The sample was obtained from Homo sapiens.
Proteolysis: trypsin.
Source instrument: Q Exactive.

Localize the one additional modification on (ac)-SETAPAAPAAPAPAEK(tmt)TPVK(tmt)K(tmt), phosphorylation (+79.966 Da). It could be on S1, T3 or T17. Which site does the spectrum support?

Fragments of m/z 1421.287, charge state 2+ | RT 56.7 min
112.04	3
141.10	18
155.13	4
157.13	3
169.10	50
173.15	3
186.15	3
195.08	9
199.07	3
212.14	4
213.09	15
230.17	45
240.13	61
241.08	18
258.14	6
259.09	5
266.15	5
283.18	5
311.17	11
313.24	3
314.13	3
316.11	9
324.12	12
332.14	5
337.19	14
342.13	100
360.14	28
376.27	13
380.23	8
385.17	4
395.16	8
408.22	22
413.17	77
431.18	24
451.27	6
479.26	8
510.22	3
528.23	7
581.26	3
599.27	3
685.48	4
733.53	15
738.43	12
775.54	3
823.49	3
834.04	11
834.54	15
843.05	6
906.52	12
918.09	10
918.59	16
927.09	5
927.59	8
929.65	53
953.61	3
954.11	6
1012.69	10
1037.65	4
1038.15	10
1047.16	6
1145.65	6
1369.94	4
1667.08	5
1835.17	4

Site = T17; peptide = (ac)-SETAPAAPAAPAPAEK(tmt)T(ph)PVK(tmt)K(tmt). On the basis of b3 at 360.14, b4 at 431.18 and b5 at 528.23, the site that fits is T17, not T3. b3 at 360.14, b4 at 431.18 and b5 at 528.23 can be matched with the modification on T17, but not with it on S1.

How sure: 99%
Peaks accounted for: 342.13 is b3-18; 413.17 is b4-18; 240.13 is internal-APA; 929.65 is y4; 169.10 is internal-AP; 230.17 is tag ion; 360.14 is b3; 431.18 is b4; 408.22 is internal-PAAPA; 141.10 is internal-AP-28; 241.08 is b2-18; 918.59 is y11-98^2+ 13C; 733.53 is y2; 337.19 is internal-PAAP; 376.27 is y1; 311.17 is internal-APAA; 918.09 is y11-98^2+; 1012.69 is y5-98; 479.26 is internal-PAAPAA; 528.23 is b5; 954.11 is y12-98^2+ 13C; 259.09 is b2; 1667.08 is y9-98; 332.14 is a3; 266.15 is internal-PAP; 1835.17 is y11-98; 1369.94 is y6-98; 1037.65 is y14-98^2+; 823.49 is internal-PAPAEK(tmt); 510.22 is b5-18; 599.27 is b6; 953.61 is y12-98^2+; 581.26 is b6-18